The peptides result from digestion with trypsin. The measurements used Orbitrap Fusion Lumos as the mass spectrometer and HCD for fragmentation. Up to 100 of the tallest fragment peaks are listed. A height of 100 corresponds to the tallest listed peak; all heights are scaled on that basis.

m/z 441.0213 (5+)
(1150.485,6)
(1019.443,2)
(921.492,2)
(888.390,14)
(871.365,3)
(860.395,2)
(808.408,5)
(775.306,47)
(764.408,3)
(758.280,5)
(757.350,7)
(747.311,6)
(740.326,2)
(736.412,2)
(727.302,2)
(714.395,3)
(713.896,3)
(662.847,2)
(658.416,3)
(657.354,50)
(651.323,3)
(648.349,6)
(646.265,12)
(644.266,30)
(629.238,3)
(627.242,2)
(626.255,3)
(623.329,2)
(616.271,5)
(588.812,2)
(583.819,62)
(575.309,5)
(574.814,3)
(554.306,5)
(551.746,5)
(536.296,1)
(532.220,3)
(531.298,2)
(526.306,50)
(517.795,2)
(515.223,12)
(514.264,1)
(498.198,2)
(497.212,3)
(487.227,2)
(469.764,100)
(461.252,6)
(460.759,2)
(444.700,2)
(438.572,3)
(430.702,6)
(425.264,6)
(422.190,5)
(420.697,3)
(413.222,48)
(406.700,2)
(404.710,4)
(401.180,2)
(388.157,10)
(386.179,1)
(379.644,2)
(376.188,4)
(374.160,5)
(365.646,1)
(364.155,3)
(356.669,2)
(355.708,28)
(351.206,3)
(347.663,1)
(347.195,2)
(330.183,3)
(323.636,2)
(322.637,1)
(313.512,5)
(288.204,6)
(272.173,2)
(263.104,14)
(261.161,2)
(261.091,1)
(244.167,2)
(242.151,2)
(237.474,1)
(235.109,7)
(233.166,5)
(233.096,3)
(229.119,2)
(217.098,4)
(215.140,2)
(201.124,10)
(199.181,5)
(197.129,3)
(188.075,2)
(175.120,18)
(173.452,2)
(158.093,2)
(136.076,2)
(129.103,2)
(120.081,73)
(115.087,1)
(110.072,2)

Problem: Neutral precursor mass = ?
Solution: (m/z − 1.00728) × 5 = 2200.070 Da.

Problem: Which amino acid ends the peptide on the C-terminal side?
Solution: Arginine, symbol R.

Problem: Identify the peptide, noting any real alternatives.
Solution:
#1 MERDNEIFDIIDREHLR - secure

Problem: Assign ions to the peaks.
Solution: 110.072 immonium H, 120.081 immonium F, 158.093 y_1-NH3, 175.120 y_1, 201.124 internal-DI-CO, 229.119 internal-DI, 233.096 a_2, 233.166 internal-IF-CO, 235.109 internal-FD-CO, 237.474 y_5^3, 261.091 b_2, 261.161 internal-IF, 263.104 internal-FD, 288.204 y_2, 313.512 y_7^3, 323.636 b_5^2, 347.195 y_5-NH3^2, 351.206 y_8^3, 355.708 y_5^2, 376.188 internal-IFD, 379.644 b_6-NH3^2, 386.179 internal-RDN, 388.157 b_6^2, 401.180 internal-ERD, 404.710 y_6-NH3^2, 413.222 y_6^2, 425.264 y_3, 438.572 y_10^3, 444.700 b_7^2, 460.759 y_7-H2O^2, 461.252 y_7-NH3^2, 469.764 y_7^2, 514.264 internal-IDRE, 515.223 internal-ERDN, 517.795 y_8-NH3^2, 526.306 y_8^2, 532.220 b_4, 536.296 y_4-H2O, 554.306 y_4, 574.814 y_9-H2O^2, 575.309 y_9-NH3^2, 583.819 y_9^2, 629.238 b_5-NH3, 646.265 b_5, 648.349 y_10-H2O^2, 657.354 y_10^2, 713.896 y_11^2, 714.395 y_11^2+i, 747.311 a_6, 758.280 b_6-NH3, 775.306 b_6, 808.408 y_6-NH3, 860.395 a_7, 871.365 b_7-NH3, 888.390 b_7, 921.492 y_7-NH3, 1150.485 b_9

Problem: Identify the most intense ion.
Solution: You are looking at y_7^2 at m/z 469.764, which corresponds to the last 7 residues (IDREHLR), charge 2+.

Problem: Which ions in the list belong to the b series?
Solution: b2, b4, b5, b6, b7 and b9.